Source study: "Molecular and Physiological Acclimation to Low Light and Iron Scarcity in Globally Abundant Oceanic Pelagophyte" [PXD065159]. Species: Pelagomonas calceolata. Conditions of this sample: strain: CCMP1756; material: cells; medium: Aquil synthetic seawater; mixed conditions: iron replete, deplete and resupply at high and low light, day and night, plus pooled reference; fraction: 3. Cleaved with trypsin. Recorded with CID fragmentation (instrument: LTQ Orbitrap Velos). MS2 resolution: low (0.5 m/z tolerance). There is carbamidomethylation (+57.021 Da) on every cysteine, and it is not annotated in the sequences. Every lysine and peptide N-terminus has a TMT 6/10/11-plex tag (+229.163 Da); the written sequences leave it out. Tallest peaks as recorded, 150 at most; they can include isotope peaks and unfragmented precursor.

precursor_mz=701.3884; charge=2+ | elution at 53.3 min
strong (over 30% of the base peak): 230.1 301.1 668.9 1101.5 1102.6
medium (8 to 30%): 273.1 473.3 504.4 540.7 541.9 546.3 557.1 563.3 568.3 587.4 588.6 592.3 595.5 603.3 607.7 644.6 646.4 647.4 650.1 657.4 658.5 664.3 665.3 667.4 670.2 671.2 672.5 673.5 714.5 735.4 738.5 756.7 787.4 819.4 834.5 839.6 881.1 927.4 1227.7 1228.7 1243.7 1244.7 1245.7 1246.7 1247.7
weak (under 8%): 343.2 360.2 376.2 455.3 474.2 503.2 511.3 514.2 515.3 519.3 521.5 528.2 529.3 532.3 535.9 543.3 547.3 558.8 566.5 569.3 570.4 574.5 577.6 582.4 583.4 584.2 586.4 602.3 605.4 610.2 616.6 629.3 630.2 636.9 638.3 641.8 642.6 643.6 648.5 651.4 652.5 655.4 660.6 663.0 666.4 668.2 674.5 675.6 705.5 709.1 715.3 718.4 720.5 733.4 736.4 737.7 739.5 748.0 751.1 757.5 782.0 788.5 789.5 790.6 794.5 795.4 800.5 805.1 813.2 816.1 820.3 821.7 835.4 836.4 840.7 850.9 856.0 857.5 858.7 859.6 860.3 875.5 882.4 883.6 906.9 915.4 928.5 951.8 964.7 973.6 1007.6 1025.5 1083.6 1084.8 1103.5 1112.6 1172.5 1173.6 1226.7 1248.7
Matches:
- APGLVATWSDR (high, 99%)
Modified residues: only the fixed ones; Calculated monoisotopic mass: 1400.7615 Da; Explained intensity: 31%; Bonds covered: 9 of 10; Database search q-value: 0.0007; Protein: Histone-binding protein RBBP4-like N-terminal domain-containing protein (PCAL00307_LOCUS10676, A0A7S3ZVC2); Residues: 207-217; Precursor neutral mass: 1400.762 Da
Annotation: 273.1 [y2-NH3+ or a1+], 301.1 [b1+], 455.3 [b3+], 563.3 [y4+], 568.3 [b4+], 569.3 [b4+ isotope], 664.3 [y5+], 667.4 [b5+], 718.4 [y6-NH3+], 720.5 [b6-H2O+], 735.4 [y6+], 736.4 [y6+ isotope], 738.5 [b6+], 739.5 [b6+ isotope], 834.5 [y7+], 835.4 [y7+ isotope], 839.6 [b7+], 840.7 [b7+ isotope], 1007.6 [b8-H2O+], 1025.5 [b8+], 1083.6 [y10-H2O+], 1084.8 [y10-H2O+ isotope], 1101.5 [y10+], 1102.6 [y10+ isotope], 1112.6 [b9+], 1227.7 [b10+], 1228.7 [b10+ isotope]